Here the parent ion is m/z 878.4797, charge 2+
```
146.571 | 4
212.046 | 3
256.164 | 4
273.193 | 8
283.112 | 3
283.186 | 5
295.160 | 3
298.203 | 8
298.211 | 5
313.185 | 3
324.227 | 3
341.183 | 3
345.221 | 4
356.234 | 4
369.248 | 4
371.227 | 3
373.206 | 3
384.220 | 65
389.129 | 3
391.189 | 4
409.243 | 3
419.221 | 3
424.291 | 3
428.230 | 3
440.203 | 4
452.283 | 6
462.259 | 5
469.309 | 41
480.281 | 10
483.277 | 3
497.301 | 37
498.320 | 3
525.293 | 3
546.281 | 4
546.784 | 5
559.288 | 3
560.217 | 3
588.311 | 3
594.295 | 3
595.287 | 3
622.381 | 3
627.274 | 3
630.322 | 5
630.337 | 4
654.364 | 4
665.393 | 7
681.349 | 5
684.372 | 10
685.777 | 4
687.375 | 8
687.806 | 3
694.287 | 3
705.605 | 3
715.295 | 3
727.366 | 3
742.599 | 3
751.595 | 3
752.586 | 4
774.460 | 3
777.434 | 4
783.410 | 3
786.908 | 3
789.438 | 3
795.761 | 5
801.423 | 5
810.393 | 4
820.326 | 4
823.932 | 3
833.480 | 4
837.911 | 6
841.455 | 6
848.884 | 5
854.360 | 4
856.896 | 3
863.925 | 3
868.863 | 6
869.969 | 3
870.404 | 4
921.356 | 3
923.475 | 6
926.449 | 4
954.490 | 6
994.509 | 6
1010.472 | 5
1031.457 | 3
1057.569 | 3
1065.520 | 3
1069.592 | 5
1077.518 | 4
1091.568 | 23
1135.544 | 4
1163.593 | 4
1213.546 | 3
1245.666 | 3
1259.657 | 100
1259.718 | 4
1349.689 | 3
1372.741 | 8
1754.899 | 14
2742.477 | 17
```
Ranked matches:
1) AIAQLPAPALEYETLR | 99%
Molecular formula: C80H130N20O24
Theoretical neutral mass: 1754.9567 Da
Precursor mass error: -6.7 ppm
Matched intensity: 50%
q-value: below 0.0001
Protein's organism: Bos taurus
Measured neutral mass: 1754.945 Da
Order not fixed by the main ion series: A1-A3, P6-A7, Y12-R16
Peaks accounted for:
256.164  b3
313.185  internal IAQ
384.220  b4
469.309  a5
480.281  b5-NH3
497.301  b5
546.281  y9++
630.337  y11++
665.393  b7
681.349  y5
810.393  y6
833.480  b9
869.969  precursor-NH3++
923.475  y7
994.509  y8
1091.568  y9
1259.657  y11
1349.689  b13-H2O
1372.741  y12

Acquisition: Sample species: Bos taurus. The sample: strain: Holstein (donor dams); material: pooled embryos; setting: developed in vivo; time: blastocyst. The digesting enzyme was trypsin. Run on timsTOF Pro.